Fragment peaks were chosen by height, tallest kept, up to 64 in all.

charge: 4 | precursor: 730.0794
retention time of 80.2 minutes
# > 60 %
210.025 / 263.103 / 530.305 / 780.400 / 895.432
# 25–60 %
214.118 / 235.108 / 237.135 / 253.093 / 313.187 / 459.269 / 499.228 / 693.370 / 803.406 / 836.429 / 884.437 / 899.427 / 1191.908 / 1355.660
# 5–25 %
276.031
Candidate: DFVHGGSIAYPHM[Oxidation]QGSGGAHDSYAAAAAR [strong, 90%]
Backbone bonds with an ion: 8 of 28
From protein: Uncharacterized protein (LtaPh_2719700, A0A640KKQ5)
Position in protein: 144-172
Organism: Leishmania tarentolae
Peaks accounted for:
  214.118 AAA internal
  235.108 a2
  237.135 VH internal
  253.093 HD internal
  263.103 b2
  459.269 y5
  499.228 b4
  530.305 y6
  693.370 y7
  780.400 y8
  884.437 b9
  895.432 y9

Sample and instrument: Species listed for the study: Leishmania tarentolae and Trypanosoma cruzi cruzi. Peptides were produced with trypsin as the protease. Mass spectrometer used: Q Exactive.